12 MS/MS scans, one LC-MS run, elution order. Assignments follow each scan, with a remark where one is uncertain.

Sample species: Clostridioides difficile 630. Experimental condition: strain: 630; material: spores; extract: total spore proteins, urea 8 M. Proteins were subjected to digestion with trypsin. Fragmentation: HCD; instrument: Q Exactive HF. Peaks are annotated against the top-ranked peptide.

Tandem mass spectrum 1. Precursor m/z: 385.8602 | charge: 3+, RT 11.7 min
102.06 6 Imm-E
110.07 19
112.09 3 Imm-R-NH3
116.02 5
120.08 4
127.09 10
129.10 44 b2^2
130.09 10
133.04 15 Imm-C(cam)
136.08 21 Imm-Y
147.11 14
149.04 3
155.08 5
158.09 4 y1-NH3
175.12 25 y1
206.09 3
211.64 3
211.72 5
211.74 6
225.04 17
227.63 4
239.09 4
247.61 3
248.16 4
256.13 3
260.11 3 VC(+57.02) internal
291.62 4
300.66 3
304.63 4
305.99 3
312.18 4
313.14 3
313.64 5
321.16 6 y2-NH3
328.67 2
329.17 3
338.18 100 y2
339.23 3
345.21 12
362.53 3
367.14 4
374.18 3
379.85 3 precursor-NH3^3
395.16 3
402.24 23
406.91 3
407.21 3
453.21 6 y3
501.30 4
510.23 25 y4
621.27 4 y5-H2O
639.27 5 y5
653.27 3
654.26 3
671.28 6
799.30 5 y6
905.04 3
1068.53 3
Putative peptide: KKVC(+57.02)EGDYR picked at isotope +1, probability 99%
PTMs: carbamidomethylation on C4 | Cleavages seen: 7 of 8 | Neutral mass: 1154.559 Da (M+1 peak)

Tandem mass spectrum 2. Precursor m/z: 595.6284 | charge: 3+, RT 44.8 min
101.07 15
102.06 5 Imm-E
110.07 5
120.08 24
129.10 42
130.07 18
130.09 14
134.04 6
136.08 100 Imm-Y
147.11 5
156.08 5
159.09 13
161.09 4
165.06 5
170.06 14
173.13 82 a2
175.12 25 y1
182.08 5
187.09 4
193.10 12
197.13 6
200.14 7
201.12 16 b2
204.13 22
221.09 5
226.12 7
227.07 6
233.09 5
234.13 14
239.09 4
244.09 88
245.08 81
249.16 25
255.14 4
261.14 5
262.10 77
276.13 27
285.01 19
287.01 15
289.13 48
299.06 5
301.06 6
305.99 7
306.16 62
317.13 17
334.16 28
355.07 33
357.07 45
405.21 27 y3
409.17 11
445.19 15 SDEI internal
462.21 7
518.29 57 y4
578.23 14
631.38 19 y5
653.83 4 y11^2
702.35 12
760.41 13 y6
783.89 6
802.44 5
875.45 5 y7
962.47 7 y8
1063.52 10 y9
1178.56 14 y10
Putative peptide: SLYNKDTSDEILTER picked at isotope +1, probability 98%
PTMs: none | Cleavages seen: 11 of 14 | Neutral mass: 1783.863 Da (M+1 peak)

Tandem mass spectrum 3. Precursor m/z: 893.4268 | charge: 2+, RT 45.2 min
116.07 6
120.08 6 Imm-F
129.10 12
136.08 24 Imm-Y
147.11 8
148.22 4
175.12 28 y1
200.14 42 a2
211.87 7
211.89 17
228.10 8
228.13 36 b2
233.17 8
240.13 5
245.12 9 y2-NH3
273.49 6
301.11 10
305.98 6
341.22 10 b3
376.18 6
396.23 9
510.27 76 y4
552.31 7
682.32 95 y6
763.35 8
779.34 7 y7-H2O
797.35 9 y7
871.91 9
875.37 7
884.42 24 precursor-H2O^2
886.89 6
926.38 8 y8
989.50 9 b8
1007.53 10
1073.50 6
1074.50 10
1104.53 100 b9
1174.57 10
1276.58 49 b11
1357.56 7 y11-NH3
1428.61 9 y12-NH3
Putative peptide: NIIAYREEN(+0.98)GDFTSR, probability 99%
PTMs: deamidation on N9 | Cleavages seen: 7 of 14 | Neutral mass: 1784.839 Da

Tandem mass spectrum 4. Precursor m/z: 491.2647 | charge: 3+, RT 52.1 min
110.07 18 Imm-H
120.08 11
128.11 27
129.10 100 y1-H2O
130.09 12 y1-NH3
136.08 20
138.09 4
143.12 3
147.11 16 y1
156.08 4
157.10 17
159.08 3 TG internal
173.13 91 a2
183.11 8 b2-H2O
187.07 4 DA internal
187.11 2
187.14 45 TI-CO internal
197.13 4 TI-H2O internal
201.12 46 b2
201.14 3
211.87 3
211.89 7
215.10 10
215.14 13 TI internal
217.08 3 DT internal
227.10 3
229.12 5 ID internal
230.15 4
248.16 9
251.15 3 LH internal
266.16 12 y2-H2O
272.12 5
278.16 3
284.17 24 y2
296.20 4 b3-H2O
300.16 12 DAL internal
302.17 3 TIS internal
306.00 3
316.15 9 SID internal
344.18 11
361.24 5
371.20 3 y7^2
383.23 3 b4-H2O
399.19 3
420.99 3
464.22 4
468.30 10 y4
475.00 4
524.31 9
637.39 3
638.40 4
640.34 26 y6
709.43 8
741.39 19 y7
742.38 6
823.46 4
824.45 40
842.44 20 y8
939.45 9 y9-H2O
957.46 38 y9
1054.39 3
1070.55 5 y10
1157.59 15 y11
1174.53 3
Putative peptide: VTISIDTTGDALHK picked at isotope +1, probability 99%
PTMs: none | Cleavages seen: 10 of 13 | Neutral mass: 1470.772 Da (M+1 peak)

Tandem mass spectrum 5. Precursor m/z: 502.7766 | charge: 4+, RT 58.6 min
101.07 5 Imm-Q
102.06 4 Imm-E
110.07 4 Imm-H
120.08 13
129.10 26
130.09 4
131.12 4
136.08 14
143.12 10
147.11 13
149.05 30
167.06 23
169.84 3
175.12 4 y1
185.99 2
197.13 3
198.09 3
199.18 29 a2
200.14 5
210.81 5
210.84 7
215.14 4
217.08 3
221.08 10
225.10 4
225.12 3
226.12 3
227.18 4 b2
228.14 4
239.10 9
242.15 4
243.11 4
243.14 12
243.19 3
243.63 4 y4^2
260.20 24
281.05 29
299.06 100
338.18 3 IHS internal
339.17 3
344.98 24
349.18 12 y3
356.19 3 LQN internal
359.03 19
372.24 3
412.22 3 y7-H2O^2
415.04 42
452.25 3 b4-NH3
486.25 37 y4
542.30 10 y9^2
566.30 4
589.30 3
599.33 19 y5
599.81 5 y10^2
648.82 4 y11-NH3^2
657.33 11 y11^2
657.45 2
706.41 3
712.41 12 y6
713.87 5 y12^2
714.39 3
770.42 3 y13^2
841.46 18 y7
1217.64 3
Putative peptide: ILQNLLDN(+0.98)NKEIIHSSR, probability 95%
PTMs: deamidation on N8 | Cleavages seen: 12 of 16 | Neutral mass: 2007.077 Da

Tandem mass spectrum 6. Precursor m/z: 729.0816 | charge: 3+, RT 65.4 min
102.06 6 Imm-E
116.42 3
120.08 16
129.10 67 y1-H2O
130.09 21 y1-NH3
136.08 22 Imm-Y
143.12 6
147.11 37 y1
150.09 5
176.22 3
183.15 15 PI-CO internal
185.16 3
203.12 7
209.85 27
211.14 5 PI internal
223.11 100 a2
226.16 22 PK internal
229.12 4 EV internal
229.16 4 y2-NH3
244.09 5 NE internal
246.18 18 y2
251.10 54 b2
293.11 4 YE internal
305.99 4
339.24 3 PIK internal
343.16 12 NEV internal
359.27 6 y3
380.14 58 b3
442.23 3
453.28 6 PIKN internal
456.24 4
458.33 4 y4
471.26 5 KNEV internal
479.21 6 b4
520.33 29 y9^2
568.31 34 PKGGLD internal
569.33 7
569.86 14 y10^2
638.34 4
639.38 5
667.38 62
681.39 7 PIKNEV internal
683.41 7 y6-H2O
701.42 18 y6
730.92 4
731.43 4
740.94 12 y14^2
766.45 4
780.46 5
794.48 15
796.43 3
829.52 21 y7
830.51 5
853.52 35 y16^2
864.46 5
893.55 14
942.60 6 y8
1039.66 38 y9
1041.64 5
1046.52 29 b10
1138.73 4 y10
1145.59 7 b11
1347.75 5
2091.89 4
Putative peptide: SYEVPKGGLDVPIKNEVLVK picked at isotope +1, probability 99%
PTMs: none | Cleavages seen: 13 of 19 | Neutral mass: 2184.223 Da (M+1 peak)

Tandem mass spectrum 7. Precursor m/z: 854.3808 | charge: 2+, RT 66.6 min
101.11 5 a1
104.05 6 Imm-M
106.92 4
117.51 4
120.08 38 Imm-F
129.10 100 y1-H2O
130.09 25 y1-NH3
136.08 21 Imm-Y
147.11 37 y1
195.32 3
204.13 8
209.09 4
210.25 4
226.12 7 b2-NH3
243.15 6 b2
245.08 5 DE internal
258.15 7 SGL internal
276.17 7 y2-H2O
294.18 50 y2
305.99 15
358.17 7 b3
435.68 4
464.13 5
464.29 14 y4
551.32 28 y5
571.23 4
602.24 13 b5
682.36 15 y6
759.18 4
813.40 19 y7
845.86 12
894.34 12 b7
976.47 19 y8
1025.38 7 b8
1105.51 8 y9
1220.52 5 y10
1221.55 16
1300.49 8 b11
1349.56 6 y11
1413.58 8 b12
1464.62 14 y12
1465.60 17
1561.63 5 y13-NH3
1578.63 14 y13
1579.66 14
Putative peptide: KNDEDEYMMSGLFK picked at isotope +1, probability 90%
PTMs: none | Cleavages seen: 13 of 13 | Neutral mass: 1706.747 Da (M+1 peak)

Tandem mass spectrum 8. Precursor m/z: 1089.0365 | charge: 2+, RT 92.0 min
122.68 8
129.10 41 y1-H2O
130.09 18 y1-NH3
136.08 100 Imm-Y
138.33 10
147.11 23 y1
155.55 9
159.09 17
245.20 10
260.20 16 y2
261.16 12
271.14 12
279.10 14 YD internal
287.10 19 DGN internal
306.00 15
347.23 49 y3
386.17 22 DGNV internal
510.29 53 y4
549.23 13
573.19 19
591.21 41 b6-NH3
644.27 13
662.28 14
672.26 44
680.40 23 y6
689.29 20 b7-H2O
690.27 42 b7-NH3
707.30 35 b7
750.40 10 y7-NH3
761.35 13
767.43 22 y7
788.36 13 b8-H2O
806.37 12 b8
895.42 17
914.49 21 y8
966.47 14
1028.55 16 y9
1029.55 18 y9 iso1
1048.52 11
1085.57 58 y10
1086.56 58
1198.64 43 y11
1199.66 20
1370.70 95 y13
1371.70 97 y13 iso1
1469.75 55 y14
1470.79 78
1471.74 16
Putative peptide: GTYDGNVVGDLGNFSGLYSLK picked at isotope +1, probability 99%
PTMs: none | Cleavages seen: 12 of 20 | Neutral mass: 2176.058 Da (M+1 peak)

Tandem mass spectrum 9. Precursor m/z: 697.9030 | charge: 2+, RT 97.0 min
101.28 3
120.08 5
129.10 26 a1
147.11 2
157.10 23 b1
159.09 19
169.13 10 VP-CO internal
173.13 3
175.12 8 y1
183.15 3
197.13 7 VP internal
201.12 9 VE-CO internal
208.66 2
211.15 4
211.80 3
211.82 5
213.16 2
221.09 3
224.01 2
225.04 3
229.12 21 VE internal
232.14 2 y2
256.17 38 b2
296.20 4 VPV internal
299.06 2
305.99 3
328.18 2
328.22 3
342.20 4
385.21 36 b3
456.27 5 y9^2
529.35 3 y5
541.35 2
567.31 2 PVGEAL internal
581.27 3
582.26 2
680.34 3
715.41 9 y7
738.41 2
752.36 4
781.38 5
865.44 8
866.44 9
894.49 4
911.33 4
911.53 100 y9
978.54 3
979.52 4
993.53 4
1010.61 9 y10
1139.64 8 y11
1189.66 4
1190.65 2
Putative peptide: (+43.01)-IVEVPVGEALIGR, probability 90%
PTMs: carbamylation on the N-terminus | Cleavages seen: 8 of 12 | Neutral mass: 1393.791 Da

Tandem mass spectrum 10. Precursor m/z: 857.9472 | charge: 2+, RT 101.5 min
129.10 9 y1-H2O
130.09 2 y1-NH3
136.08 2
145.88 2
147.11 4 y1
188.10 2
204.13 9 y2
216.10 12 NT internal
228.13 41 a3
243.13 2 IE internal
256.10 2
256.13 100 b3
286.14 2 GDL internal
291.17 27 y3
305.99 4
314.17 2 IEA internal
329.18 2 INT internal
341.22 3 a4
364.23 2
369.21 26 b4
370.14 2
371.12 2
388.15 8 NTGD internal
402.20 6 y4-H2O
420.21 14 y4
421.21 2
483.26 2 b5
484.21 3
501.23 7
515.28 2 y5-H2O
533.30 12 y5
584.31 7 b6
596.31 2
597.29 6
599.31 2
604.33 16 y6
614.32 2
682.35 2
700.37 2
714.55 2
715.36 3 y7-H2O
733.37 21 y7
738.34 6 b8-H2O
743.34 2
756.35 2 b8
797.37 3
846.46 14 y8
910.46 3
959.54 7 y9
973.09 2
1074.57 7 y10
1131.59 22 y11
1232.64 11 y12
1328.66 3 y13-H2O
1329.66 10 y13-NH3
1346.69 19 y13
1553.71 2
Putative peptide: (+27.99)-GGLINTGDLIEALESGK, probability 85%
PTMs: formylation on the N-terminus | Cleavages seen: 14 of 16 | Neutral mass: 1713.880 Da

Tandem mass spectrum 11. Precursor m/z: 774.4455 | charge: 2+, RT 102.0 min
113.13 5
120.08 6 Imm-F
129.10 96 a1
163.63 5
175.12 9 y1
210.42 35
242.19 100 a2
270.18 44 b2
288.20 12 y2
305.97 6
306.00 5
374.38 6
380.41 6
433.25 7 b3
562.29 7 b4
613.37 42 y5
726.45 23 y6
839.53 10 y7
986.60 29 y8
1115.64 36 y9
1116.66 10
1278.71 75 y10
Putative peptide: (+57.02)-VLYEFLLPVEIR, probability 65%
Neutral mass: 1546.876 Da

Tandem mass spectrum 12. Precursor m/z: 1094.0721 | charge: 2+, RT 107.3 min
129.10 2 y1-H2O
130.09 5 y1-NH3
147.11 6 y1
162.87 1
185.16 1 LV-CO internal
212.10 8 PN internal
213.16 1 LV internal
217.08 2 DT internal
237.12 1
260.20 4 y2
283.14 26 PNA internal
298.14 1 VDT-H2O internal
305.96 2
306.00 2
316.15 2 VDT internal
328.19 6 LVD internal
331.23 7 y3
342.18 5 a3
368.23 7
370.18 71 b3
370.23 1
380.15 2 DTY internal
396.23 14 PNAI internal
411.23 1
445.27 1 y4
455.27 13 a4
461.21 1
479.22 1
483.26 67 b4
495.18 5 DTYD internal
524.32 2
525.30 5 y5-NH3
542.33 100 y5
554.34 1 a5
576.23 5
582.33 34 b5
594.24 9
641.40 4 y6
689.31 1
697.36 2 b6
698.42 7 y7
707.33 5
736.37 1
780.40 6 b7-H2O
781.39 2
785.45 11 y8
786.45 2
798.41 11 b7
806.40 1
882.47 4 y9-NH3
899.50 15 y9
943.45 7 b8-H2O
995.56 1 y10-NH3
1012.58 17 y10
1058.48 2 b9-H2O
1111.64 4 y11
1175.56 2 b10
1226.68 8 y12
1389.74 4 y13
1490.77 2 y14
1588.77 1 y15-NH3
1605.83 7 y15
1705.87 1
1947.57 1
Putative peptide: C(+39.99)LLLVDTYDVLNSGVPNAIK, probability 70%
Neutral mass: 2186.130 Da